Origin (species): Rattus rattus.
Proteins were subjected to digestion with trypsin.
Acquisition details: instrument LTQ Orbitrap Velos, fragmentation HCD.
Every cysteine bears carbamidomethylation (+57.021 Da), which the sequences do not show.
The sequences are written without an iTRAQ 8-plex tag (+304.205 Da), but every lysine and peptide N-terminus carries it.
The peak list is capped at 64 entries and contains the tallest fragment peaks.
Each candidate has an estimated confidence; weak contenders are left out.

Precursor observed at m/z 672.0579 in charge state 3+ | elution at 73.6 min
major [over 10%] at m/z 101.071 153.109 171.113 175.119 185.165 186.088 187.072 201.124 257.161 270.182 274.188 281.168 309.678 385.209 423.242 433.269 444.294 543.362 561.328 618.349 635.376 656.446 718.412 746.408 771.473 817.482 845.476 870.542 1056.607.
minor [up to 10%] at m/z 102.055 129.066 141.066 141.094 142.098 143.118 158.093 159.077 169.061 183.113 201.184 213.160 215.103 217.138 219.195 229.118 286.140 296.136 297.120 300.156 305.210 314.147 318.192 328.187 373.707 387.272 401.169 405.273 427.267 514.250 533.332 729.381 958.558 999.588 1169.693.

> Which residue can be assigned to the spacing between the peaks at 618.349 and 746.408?
The separation is 128.059, consistent with glutamine (Q) at residue mass 128.059.

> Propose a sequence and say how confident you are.
QQGQVLGEVDLVGIVR (almost certain)

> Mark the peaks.
175.12  y1
274.19  y2
387.27  y3
444.29  y4
543.36  y5
656.45  y6
771.47  y7
870.54  y8
999.59  y9
1056.61  y10
1169.69  y11
433.27  b1
561.33  b2
618.35  b3
746.41  b4
845.48  b5
958.56  b6
158.09  y1-NH3
257.16  y2-NH3
427.27  y4-NH3
718.41  y14-H2O++
729.38  b4-NH3
405.27  a1
533.33  a2
817.48  a5
143.12  internal-LG-CO
159.08  internal-GE-CO
169.06  internal-GE-H2O
171.11  internal-LG
185.17  internal-VL-CO
186.09  internal-QG
187.07  internal-GE
201.12  internal-EV-CO
213.16  internal-VL
215.10  internal-VD
229.12  internal-EV
270.18  internal-VLG
286.14  internal-GEV
300.16  internal-LGE
314.15  internal-QGQ
328.19  internal-VDL
385.21  internal-DLVG
401.17  internal-GEVD
101.07  imm(Q)
102.06  imm(E)
305.21  whole tag

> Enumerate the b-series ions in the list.
b1, b2, b3, b4, b5 and b6.

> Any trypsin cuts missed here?
There are none.